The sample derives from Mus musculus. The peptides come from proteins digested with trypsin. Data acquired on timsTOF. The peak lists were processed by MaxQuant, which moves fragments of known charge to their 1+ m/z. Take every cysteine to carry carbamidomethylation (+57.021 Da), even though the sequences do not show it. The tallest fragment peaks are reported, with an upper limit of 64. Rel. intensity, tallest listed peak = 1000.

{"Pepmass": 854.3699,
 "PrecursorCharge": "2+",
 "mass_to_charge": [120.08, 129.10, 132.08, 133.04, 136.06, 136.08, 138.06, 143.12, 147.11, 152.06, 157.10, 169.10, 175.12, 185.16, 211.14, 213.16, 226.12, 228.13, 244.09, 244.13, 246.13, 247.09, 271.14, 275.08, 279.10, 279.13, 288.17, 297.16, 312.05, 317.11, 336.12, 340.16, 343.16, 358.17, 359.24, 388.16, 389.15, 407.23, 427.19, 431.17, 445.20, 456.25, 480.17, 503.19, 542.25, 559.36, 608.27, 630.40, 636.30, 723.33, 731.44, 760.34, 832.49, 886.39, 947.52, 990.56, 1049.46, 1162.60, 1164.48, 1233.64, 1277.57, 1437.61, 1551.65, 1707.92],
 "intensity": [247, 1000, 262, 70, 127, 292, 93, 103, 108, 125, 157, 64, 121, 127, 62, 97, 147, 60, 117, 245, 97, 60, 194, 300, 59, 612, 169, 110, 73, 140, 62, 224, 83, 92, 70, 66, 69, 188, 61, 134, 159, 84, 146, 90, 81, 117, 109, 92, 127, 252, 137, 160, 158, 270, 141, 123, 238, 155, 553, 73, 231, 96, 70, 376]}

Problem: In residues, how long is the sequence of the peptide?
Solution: Residue count: 15.

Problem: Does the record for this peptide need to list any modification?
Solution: No, none to report.

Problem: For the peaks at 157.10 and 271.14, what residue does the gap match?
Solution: The step is 114.04; asparagine (N) has residue mass 114.04 and matches it.

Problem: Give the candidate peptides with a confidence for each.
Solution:
1. GVNCIDYYSGGDKPY (confidence 99%)

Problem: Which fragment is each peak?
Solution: 129.10 a2, 133.04 C(cam) immonium, 136.08 Y immonium, 157.10 b2, 244.13 int. DK, 247.09 int. NC-CO, 271.14 b3, 275.08 int. NC, 279.10 int. DY, 279.13 y2, 317.11 int. SGGD, 358.17 int. GGDK, 388.16 int. NCI, 389.15 int. CID, 407.23 y3, 431.17 b4, 503.19 int. NCID, 636.30 y6, 723.33 y7, 886.39 y8, 1049.46 y9, 1164.48 y10, 1277.57 y11, 1437.61 y12, 1551.65 y13

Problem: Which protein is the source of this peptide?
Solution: Coatomer subunit beta' (Copb2, O55029), residues 187 to 201.

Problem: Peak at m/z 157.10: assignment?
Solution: That peak, m/z 157.10, is b2: the first 2 residues (GV), charge 1+.

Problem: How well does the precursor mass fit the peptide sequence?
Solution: The calculated m/z is 854.3696, so the error is +0.4 ppm.

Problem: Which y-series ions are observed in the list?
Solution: y2, y3, y6, y7, y8, y9, y10, y11, y12 and y13.